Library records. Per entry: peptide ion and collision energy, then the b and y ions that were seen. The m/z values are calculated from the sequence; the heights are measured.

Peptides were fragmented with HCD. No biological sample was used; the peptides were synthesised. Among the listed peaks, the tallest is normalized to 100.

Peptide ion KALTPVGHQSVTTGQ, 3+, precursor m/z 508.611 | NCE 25
147.076 / 100 <y1>
200.139 / 2 <b2>
204.098 / 79 <y2>
305.146 / 24 <y3>
313.223 / 2 <b3>
406.193 / 8 <y4>
414.271 / 9 <b4>
466.769 / 9 <b9++>
510.285 / 18 <b10++>
559.819 / 46 <b11++>
610.343 / 77 <b12++>
660.867 / 66 <b13++>
662.846 / 1 <y13++>
689.378 / 98 <b14++>
804.473 / 2 <b8>
1118.632 / 1 <b11>

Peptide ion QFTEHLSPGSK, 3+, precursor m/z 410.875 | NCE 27
147.113 / 18 <y1>
194.613 / 18 <y4++>
234.145 / 15 <y2>
238.129 / 1 <y5++>
276.134 / 1 <b2>
291.166 / 18 <y3>
322.145 / 1 <b5++>
363.201 / 65 <y7++>
388.219 / 100 <y4>
427.722 / 18 <y8++>
475.251 / 68 <y5>
478.246 / 83 <y9++>
542.757 / 7 <b10++>
551.780 / 18 <y10++>
588.335 / 45 <y6>
643.283 / 3 <b5>
725.394 / 18 <y7>
854.437 / 3 <y8>

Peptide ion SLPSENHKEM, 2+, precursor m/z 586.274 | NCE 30
150.058 / 1 <y1>
201.123 / 10 <b2>
407.196 / 3 <y3>
437.690 / 2 <y7++>
486.216 / 100 <y8++>
542.758 / 1 <y9++>
544.255 / 2 <y4>
658.298 / 2 <y5>
787.340 / 2 <y6>
874.372 / 6 <y7>
971.425 / 26 <y8>

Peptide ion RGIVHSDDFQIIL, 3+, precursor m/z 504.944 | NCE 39
132.102 / 10 <y1>
245.186 / 7 <y2>
282.174 / 10 <b5++>
325.690 / 5 <b6++>
327.214 / 2 <b3>
383.204 / 15 <b7++>
426.282 / 13 <b4>
440.717 / 100 <b8++>
514.251 / 20 <b9++>
563.341 / 11 <b5>
578.281 / 15 <b10++>
650.373 / 2 <b6>
765.400 / 3 <b7>
880.427 / 18 <b8>
1027.496 / 10 <b9>
1155.554 / 5 <b10>